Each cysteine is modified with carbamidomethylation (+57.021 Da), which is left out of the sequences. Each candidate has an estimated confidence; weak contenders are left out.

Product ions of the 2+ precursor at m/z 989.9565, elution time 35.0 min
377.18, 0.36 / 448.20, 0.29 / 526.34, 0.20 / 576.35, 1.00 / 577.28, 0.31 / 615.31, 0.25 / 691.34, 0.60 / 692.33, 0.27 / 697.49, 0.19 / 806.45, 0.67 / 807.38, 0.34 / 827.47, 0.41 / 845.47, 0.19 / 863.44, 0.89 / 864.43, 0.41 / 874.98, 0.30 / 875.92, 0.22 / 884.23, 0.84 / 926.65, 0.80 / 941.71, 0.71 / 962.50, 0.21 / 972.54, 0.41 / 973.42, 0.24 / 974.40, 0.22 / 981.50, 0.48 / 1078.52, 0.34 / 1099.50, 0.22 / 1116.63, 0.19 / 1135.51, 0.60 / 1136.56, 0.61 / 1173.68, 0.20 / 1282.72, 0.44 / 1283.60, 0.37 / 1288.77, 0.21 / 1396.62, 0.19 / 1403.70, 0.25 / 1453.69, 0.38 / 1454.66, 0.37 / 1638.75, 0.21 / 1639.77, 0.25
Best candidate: LVQGQGNFGSQGN(deam)DGAAAMR
How sure: 98%
Theoretical neutral mass: 1977.8963 Da; Explained intensity: 73%; Bonds covered: 13 of 19; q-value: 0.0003; Protein match: DNA gyrase subunit A (gyrA, U1FDX8); Taxon: Cutibacterium granulosum; Measured neutral mass: 1977.898 Da; Order not fixed by the main ion series: L1-V2, G4-Q5, S10-Q11, G15-A16, A18-R20
Explained peaks:
377.18, 0.36 [y3] / 448.20, 0.29 [y4] / 526.34, 0.20 [b5] / 576.35, 1.00 [y6] / 577.28, 0.31 [y6 M+1] / 615.31, 0.25 [unknown] / 691.34, 0.60 [y7] / 692.33, 0.27 [y7 M+1] / 697.49, 0.19 [b7] / 806.45, 0.67 [y8] / 807.38, 0.34 [y8 M+1] / 827.47, 0.41 [b8-NH3] / 845.47, 0.19 [y9-H2O] / 863.44, 0.89 [y9] / 864.43, 0.41 [y9 M+1] / 874.98, 0.30 [y18-H2O(2+)] / 875.92, 0.22 [unknown] / 884.23, 0.84 [y18(2+)] / 926.65, 0.80 [unknown] / 941.71, 0.71 [unknown] / 962.50, 0.21 [unknown] / 972.54, 0.41 [unknown] / 973.42, 0.24 [unknown] / 974.40, 0.22 [unknown] / 981.50, 0.48 [unknown] / 1078.52, 0.34 [y11] / 1099.50, 0.22 [b11-NH3] / 1116.63, 0.19 [b11] / 1135.51, 0.60 [y12] / 1136.56, 0.61 [unknown] / 1173.68, 0.20 [b12] / 1282.72, 0.44 [y13] / 1283.60, 0.37 [y13 M+1] / 1288.77, 0.21 [b13] / 1396.62, 0.19 [y14] / 1403.70, 0.25 [b14] / 1453.69, 0.38 [y15] / 1454.66, 0.37 [y15 M+1] / 1638.75, 0.21 [y17] / 1639.77, 0.25 [y17 M+1]

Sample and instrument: The sample is from Cutibacterium granulosum DSM 20700. Digestion enzyme: trypsin. Instrument = Orbitrap Fusion Lumos; fragmentation = CID. Fragment m/z values are accurate only to about 0.5.